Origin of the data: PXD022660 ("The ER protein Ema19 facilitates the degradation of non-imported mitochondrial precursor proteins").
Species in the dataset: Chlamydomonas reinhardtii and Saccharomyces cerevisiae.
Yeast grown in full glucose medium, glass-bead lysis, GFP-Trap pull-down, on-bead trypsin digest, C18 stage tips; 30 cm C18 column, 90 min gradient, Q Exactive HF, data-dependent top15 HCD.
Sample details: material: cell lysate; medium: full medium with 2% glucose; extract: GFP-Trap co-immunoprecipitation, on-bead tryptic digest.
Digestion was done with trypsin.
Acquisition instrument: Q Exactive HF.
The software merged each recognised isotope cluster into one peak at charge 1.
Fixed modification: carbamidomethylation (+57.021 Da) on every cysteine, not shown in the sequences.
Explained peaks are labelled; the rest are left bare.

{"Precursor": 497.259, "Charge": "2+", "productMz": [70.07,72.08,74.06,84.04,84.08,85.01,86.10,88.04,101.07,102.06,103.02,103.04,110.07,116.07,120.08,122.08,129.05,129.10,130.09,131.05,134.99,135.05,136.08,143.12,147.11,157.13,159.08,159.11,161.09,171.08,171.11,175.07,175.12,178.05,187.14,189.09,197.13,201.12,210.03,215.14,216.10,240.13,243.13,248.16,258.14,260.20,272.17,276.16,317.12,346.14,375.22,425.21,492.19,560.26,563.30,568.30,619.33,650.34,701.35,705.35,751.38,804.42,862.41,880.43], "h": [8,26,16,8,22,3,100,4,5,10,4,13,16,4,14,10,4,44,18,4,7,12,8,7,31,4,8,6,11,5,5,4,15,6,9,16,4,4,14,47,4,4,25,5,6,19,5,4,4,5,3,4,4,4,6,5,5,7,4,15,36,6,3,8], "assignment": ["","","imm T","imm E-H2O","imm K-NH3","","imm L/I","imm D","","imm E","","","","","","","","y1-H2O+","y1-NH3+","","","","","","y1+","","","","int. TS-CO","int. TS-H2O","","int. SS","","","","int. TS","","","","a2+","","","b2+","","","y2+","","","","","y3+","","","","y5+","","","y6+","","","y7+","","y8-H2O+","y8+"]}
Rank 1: IETSSTDLK (very strong)
PTMs: none
Monoisotopic mass: 992.5026 Da
Cleavages seen: 7 of 8
Protein match: Dolichyl-phosphate beta-glucosyltransferase (ALG5, P40350)
Residues: 190-198
Organism: Saccharomyces cerevisiae
Measured neutral mass: 992.503 Da
Residues the ladder does not order: S5-T6